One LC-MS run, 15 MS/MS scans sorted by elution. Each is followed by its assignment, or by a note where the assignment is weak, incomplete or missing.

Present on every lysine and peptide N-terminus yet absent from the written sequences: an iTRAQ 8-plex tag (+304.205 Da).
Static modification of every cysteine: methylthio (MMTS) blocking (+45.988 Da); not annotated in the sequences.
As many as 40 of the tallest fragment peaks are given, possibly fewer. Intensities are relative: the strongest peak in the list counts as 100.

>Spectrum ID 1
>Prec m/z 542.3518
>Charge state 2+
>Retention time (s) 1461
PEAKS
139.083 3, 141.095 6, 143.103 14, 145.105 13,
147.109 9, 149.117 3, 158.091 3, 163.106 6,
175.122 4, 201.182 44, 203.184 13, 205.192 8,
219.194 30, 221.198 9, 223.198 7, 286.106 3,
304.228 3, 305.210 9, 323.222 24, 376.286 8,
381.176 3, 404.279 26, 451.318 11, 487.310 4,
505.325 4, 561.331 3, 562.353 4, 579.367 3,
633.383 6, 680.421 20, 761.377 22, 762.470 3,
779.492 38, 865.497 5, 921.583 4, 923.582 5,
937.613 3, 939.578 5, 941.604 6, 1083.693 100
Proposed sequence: VIALAHR
Assignment confidence: 0.80
Also possible: other [0.20]
Precursor neutral mass: 1082.689 Da
What each peak is: 1083.693 is precursor, 404.279 is b1, 680.421 is y6, 305.210 is cleaved tag, 376.286 is a1, 175.122 is y1, 158.091 is y1-NH3

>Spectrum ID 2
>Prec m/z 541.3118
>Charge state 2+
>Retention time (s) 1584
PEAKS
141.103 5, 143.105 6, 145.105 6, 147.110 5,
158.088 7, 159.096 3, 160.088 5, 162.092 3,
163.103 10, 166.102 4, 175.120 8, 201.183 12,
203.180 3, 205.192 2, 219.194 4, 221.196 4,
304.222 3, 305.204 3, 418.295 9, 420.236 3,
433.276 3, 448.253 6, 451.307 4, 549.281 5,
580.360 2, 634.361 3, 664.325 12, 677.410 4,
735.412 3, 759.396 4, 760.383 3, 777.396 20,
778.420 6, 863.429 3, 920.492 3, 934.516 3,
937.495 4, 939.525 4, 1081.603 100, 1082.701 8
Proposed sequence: ISETTAR
Assignment confidence: 0.90
Also possible: none in contention
Modifications: only the fixed ones
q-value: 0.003
Organism: Homo sapiens
Precursor neutral mass: 1080.609 Da
What each peak is: 664.325 is y6, 418.295 is b1, 175.120 is y1, 448.253 is y4, 634.361 is b3, 735.412 is b4

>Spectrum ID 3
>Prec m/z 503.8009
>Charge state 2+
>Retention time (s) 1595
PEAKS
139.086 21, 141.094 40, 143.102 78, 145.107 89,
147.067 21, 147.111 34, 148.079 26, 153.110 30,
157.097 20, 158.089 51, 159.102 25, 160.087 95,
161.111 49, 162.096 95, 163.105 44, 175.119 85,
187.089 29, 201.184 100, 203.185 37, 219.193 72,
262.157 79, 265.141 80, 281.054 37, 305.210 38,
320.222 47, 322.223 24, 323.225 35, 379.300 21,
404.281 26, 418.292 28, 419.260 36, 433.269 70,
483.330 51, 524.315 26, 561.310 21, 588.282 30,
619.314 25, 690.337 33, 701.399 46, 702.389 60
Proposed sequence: NLGVSGR
Assignment confidence: 0.85
Also possible: other [0.15]
Modifications: only the fixed ones
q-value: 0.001
Organism: Homo sapiens
Precursor neutral mass: 1005.587 Da
What each peak is: 175.119 is y1, 305.210 is cleaved tag, 419.260 is b1

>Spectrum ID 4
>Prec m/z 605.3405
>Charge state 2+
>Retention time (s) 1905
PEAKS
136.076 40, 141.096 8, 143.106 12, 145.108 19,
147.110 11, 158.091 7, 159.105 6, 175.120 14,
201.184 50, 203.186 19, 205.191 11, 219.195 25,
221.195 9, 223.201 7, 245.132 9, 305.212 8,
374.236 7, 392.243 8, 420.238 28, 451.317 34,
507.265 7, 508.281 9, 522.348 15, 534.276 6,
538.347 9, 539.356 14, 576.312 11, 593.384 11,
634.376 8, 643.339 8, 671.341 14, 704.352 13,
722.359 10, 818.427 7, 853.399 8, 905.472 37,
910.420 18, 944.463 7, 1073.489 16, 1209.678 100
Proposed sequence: SLESINSR
Assignment confidence: 0.90
Also possible: none in contention
Modifications: only the fixed ones
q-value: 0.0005
Organism: Homo sapiens
Precursor neutral mass: 1208.666 Da
What each peak is: 1209.678 is precursor, 175.120 is y1, 576.312 is y5, 392.243 is b1, 634.376 is b3, 305.212 is cleaved tag, 158.091 is y1-NH3, 818.427 is y7

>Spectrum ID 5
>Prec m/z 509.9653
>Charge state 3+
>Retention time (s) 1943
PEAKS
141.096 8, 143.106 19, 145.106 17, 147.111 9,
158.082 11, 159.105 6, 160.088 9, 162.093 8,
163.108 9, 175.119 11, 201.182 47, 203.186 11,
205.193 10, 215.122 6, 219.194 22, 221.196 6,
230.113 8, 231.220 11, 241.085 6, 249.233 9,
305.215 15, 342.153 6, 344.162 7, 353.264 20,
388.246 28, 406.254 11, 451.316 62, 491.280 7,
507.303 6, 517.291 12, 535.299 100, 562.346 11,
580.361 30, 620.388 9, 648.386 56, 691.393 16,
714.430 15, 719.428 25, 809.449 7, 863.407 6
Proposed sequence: TELATQEK
Assignment confidence: 0.99
Also possible: none in contention
Modifications: only the fixed ones
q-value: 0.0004
Organism: Homo sapiens
Precursor neutral mass: 1526.874 Da
What each peak is: 535.299 is b2, 451.316 is y1, 648.386 is b3, 580.361 is y2, 719.428 is b4, 691.393 is y3-NH3, 517.291 is b2-H2O, 406.254 is b1, 562.346 is y2-H2O, 620.388 is a3, 230.113 is int TQ, 507.303 is a2

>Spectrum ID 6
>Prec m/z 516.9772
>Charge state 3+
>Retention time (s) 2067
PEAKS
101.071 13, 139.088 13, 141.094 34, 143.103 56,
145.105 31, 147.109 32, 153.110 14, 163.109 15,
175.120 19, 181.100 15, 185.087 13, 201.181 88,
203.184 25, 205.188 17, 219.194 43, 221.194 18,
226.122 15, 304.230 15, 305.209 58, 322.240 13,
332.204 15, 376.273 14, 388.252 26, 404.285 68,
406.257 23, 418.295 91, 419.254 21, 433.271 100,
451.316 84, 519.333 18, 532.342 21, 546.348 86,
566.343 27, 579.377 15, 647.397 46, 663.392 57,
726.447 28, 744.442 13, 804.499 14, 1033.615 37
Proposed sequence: QLPTAAPDK
Assignment confidence: 0.99
Also possible: none in contention
Modifications: only the fixed ones
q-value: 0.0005
Organism: Homo sapiens
Precursor neutral mass: 1547.910 Da
What each peak is: 433.271 is b1, 546.348 is b2, 451.316 is y1, 305.209 is cleaved tag, 663.392 is y3, 726.447 is b4-H2O, 566.343 is y2, 332.204 is y3^2, 101.071 is imm. Q, 744.442 is b4

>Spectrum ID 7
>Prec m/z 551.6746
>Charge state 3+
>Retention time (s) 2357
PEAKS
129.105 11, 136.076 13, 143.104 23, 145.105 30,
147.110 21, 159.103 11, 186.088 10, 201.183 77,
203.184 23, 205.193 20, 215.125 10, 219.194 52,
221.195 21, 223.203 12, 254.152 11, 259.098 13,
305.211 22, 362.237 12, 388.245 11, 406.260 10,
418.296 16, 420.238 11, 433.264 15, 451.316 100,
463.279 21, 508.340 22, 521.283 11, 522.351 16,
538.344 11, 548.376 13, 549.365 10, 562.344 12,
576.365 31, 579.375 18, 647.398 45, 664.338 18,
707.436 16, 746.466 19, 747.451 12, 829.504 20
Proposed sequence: TGLAVTVGQAK
Assignment confidence: 0.98
Also possible: none in contention
Modifications: only the fixed ones
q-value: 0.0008
Organism: Homo sapiens
Precursor neutral mass: 1652.002 Da
What each peak is: 451.316 is y1, 647.398 is b4, 576.365 is b3, 305.211 is cleaved tag, 463.279 is b2, 829.504 is b6-H2O, 746.466 is b5, 707.436 is y4, 522.351 is y2, 406.260 is b1

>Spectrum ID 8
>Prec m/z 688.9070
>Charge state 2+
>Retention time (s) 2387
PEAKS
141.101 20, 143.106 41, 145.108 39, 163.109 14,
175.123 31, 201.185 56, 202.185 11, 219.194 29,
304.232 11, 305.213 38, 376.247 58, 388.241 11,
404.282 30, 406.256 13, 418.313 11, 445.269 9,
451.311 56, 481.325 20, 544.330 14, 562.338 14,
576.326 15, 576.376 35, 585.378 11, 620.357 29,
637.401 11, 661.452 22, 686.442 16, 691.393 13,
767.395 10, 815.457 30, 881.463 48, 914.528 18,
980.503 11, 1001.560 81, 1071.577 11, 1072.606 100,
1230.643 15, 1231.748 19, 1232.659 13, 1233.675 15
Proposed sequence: ASVETSPLLR
Assignment confidence: 0.99
Also possible: none in contention
Modifications: only the fixed ones
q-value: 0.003
Organism: Homo sapiens
Precursor neutral mass: 1375.799 Da
What each peak is: 1001.560 is y9, 376.247 is b1, 305.213 is cleaved tag, 815.457 is y7, 914.528 is y8, 544.330 is b3-H2O, 691.393 is b4, 585.378 is y5, 445.269 is b2-H2O

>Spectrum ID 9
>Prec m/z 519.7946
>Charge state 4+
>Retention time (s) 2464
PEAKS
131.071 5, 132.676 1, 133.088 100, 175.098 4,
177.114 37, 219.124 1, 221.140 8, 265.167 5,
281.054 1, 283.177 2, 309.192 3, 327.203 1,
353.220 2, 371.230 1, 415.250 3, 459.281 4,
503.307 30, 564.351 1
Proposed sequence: ATSTATSGFAGAIGQK
Assignment confidence: 0.60
Also possible: other [0.40]
Precursor neutral mass: 2075.149 Da
What each peak is: 459.281 is b2-H2O

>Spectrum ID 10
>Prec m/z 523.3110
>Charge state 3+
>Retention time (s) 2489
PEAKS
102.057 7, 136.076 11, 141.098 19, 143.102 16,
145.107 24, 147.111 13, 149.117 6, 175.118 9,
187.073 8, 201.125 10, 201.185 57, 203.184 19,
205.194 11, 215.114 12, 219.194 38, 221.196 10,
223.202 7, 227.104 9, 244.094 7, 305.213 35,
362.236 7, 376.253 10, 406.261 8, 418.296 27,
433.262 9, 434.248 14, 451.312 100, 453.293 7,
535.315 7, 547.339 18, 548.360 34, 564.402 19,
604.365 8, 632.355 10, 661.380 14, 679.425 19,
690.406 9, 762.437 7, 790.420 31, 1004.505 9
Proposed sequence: LEGGEVDLK
Assignment confidence: 0.99
Also possible: none in contention
Modifications: only the fixed ones
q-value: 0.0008
Organism: Homo sapiens
Precursor neutral mass: 1566.911 Da
What each peak is: 451.312 is y1, 305.213 is cleaved tag, 790.420 is b5, 418.296 is b1, 679.425 is y3, 564.402 is y2, 547.339 is b2, 661.380 is b4, 1004.505 is b7, 604.365 is b3, 244.094 is int EGG

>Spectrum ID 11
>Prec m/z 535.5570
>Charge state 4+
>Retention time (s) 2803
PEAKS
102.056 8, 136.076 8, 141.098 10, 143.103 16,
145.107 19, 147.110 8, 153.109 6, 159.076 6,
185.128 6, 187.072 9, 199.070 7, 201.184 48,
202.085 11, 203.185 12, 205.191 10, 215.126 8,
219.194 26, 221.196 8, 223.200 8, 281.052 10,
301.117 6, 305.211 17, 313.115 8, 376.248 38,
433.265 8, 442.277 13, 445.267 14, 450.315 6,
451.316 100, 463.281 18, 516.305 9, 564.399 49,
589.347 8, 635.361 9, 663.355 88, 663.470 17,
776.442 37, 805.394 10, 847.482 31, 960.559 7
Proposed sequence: ASAELALGENSEVLK
Assignment confidence: 0.99
Also possible: none in contention
Modifications: only the fixed ones
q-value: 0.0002
Organism: Homo sapiens
Precursor neutral mass: 2138.199 Da
What each peak is: 451.316 is y1, 663.355 is b4, 564.399 is y2, 376.248 is b1, 776.442 is b5, 847.482 is b6, 463.281 is b2, 305.211 is cleaved tag, 663.470 is y3, 445.267 is b2-H2O, 516.305 is b3-H2O, 187.072 is int GE, 635.361 is a4, 102.056 is imm. E, 960.559 is b7, 159.076 is int SA, 185.128 is int LA

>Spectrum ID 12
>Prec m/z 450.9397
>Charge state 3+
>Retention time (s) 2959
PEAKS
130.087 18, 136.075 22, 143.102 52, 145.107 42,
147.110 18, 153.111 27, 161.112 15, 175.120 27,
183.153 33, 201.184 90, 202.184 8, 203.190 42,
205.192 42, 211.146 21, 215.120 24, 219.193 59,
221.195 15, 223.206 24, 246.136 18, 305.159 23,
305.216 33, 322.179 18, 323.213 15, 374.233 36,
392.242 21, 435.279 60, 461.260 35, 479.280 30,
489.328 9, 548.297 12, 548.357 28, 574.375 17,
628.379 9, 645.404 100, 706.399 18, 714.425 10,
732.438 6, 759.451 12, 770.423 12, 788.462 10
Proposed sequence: SSLNPILFR
Assignment confidence: 0.99
Also possible: none in contention
Modifications: only the fixed ones
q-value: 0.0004
Organism: Homo sapiens
Precursor neutral mass: 1349.797 Da
What each peak is: 645.404 is y5, 435.279 is y3, 461.260 is b2-H2O, 305.216 is cleaved tag, 479.280 is b2, 548.357 is y4, 175.120 is y1, 305.159 is y2-NH3, 392.242 is b1, 706.399 is b4, 323.213 is y5^2, 759.451 is y6, 628.379 is y5-NH3

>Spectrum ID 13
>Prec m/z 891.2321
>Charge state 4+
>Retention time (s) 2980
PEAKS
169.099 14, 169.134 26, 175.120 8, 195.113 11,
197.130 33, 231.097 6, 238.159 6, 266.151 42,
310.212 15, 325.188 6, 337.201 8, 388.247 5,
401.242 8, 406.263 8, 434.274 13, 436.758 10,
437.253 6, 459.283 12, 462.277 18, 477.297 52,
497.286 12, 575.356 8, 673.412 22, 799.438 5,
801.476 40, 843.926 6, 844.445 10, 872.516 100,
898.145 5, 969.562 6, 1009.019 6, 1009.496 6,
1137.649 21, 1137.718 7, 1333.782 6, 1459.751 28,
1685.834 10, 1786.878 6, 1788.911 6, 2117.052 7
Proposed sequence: TAPVQAPPAPVIVTETPEPAMTSGVYRPPGAR
Assignment confidence: 0.90
Also possible: none in contention
Modifications: only the fixed ones
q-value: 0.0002
Organism: Homo sapiens
Precursor neutral mass: 3560.899 Da
What each peak is: 872.516 is b6, 477.297 is b2, 266.151 is int APP, 801.476 is b5, 197.130 is int PV, 1459.751 is y14, 169.134 is int PV-CO, 673.412 is b4, 1137.649 is b9, 310.212 is int PVI, 169.099 is int AP, 497.286 is y5, 459.283 is b2-H2O, 195.113 is int PP, 1685.834 is y16, 575.356 is int PPAPVI, 175.120 is y1, 406.263 is b1, 231.097 is int TE, 969.562 is b7, 325.188 is int PVQ, 1333.782 is b11, 1786.878 is y17

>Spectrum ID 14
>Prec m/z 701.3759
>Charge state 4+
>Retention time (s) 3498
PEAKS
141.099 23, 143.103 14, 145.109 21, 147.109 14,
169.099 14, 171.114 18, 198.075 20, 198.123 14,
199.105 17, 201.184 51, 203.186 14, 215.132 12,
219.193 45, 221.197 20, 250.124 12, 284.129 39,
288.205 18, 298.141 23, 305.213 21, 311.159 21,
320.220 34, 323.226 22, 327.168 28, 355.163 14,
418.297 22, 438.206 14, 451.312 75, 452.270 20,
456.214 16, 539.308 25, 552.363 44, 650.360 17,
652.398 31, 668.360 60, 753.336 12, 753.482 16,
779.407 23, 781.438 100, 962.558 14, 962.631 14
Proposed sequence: FSELPTQMFPEGATPAEITK
Assignment confidence: 0.90
Also possible: none in contention
Modifications: only the fixed ones
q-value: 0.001
Organism: Homo sapiens
Precursor neutral mass: 2801.474 Da
What each peak is: 781.438 is b4, 451.312 is y1, 668.360 is b3, 552.363 is y2, 539.308 is b2, 298.141 is int PAE, 305.213 is cleaved tag, 452.270 is b1, 962.558 is y6

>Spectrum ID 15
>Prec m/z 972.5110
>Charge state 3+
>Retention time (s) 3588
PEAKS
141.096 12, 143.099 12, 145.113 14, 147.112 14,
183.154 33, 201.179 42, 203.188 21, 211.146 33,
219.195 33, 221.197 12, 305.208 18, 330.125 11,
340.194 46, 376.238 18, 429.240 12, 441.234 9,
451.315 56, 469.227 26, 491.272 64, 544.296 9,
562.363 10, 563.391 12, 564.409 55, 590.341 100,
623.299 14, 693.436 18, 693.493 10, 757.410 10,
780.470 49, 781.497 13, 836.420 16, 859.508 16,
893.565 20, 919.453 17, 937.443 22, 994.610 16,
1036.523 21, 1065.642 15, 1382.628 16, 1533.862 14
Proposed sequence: GEVPCTVTSASPLEEATLSELK
Assignment confidence: 0.99
Also possible: none in contention
Modifications: only the fixed ones
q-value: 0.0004
Organism: Homo sapiens
Precursor neutral mass: 2914.511 Da
What each peak is: 590.341 is b3, 491.272 is b2, 451.315 is y1, 564.409 is y2, 780.470 is y4, 469.227 is int PLEE, 937.443 is b6, 1036.523 is b7, 893.565 is y5, 693.436 is y3, 994.610 is y6, 1065.642 is y7, 1533.862 is y11

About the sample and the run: The sample derives from Homo sapiens. Protein digestion was performed with trypsin. Instrument = TripleTOF 5600.